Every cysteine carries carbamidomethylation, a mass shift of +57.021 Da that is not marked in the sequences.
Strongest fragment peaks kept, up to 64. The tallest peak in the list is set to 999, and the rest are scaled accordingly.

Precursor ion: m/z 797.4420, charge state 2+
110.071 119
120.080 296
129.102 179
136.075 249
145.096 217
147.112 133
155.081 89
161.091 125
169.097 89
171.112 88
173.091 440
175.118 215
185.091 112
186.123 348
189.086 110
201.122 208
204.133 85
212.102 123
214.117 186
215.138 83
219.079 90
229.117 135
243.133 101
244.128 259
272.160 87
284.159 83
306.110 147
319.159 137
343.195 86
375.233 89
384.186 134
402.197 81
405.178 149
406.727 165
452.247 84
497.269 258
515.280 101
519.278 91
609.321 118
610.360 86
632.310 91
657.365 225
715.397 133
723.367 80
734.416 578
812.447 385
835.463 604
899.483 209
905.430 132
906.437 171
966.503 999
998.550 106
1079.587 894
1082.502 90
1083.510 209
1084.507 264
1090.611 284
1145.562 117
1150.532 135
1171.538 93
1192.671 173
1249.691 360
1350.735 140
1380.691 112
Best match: TAATGLLMTPYVVTR (0.90)
PTMs: none
Precursor error: +6.2 ppm
Bond coverage: 10 of 14
Protein: Stress-activated protein kinase JNK (MAPK8, A0A671YIT1)
Protein positions: 175-189
Organism: Sparus aurata
Peak identities:
110.071 119 ?
120.080 296 ?
129.102 179 ?
136.075 249 imm. Y
145.096 217 a2
147.112 133 ?
155.081 89 b2-H2O
161.091 125 ?
169.097 89 ?
171.112 88 internal-GL
173.091 440 b2
175.118 215 y1
185.091 112 ?
186.123 348 ?
189.086 110 ?
201.122 208 internal-VT
204.133 85 ?
212.102 123 ?
214.117 186 ?
215.138 83 ?
219.079 90 ?
229.117 135 ?
243.133 101 ?
244.128 259 b3
272.160 87 internal-TGL
284.159 83 ?
306.110 147 ?
319.159 137 ?
343.195 86 internal-ATGL
375.233 89 y3
384.186 134 b5-H2O
402.197 81 b5
405.178 149 ?
406.727 165 ?
452.247 84 ?
497.269 258 b6-H2O
515.280 101 b6
519.278 91 ?
609.321 118 ?
610.360 86 ?
632.310 91 ?
657.365 225 ?
715.397 133 ?
723.367 80 ?
734.416 578 y6
812.447 385 ?
835.463 604 y7
899.483 209 ?
905.430 132 ?
906.437 171 ?
966.503 999 y8
998.550 106 ?
1079.587 894 y9
1082.502 90 ?
1083.510 209 ?
1084.507 264 ?
1090.611 284 ?
1145.562 117 ?
1150.532 135 ?
1171.538 93 ?
1192.671 173 y10
1249.691 360 y11
1350.735 140 y12
1380.691 112 ?

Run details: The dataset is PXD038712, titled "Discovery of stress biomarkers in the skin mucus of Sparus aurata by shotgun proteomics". The sample is from Sparus aurata. Sample conditions: material: skin mucus; treatment: repeated net-handling. The digest was prepared with trypsin. The peptides were measured on Q Exactive.